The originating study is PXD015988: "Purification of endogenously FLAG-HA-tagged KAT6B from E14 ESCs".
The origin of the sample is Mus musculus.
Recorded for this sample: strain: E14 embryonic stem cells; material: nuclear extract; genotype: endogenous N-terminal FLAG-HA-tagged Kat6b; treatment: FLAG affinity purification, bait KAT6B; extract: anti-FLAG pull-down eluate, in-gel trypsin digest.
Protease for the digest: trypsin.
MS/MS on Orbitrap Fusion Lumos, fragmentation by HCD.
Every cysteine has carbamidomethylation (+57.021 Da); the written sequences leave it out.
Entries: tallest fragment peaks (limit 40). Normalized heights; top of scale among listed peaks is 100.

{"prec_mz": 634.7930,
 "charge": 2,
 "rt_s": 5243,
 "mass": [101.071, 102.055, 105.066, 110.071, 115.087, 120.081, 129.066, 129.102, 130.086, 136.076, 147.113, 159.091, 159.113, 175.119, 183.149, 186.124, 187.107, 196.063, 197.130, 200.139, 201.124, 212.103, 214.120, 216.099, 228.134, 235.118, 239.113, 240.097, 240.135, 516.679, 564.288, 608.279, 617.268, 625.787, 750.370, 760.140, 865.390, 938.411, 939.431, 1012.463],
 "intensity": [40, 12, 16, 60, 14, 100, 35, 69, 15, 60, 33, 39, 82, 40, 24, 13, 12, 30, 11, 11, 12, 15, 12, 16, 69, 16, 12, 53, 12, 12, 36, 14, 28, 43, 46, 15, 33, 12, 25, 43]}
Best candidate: QQFDWNQFR
Est. probability: 99%
Other candidates: none
Modifications: none
Molecular formula: C58H77N17O16
Intensity explained: 39%
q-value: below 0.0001
Organism: Mus musculus
Observed mass: 1267.571 Da
Residues whose order the peaks leave open: N6-F8
Peaks accounted for:
* 120.081 = F immonium
* 240.097 = b2-NH3+
* 750.370 = y5+
* 625.787 = precursor-H2O++
* 1012.463 = y7+
* 101.071 = a1+
* 175.119 = y1+
* 159.091 = W immonium
* 564.288 = y4+
* 865.390 = y6+
* 239.113 = b2-H2O+